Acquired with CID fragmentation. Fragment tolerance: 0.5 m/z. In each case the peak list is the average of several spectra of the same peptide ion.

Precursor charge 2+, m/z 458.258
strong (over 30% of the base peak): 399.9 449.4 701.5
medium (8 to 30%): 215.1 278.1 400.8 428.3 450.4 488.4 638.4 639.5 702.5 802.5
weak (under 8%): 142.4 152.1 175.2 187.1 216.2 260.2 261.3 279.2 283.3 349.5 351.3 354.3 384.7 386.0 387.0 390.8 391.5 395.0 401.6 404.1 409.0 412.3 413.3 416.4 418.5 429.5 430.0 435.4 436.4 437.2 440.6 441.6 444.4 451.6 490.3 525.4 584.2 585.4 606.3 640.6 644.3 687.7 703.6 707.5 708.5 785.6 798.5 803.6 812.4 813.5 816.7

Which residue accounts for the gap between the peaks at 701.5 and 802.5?
The spacing comes out at 101.0. That corresponds to threonine (T), residue mass 101.0.

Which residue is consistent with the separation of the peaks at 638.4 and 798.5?
Here the gap is 160.1, a match for cysteine (C) with carbamidomethylation with its residue mass of 160.0.

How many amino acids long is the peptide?
8 residues in total.

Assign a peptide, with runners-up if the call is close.
LTGRPIC(+57.02)V (prob. 99%)

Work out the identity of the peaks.
399.9 b7 2+, 449.4 precursor-H2O 2+, 701.5 y6, 638.4 b6, 702.5 y6 isotope, 428.3 b4, 215.1 b2, 278.1 y2, 639.5 b6 isotope, 802.5 y7, 488.4 y4, 187.1 a2, 798.5 b7, 803.6 y7 isotope, 260.2 y2-H2O

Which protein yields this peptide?
PhoH-like protein (ybeZ, P0A9K3), residues 49 to 56.

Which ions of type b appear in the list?
b2, b4, b6 and b7.

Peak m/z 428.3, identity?
The peak at m/z 428.3 belongs to b4, i.e. the first 4 residues (LTGR), charge 1+.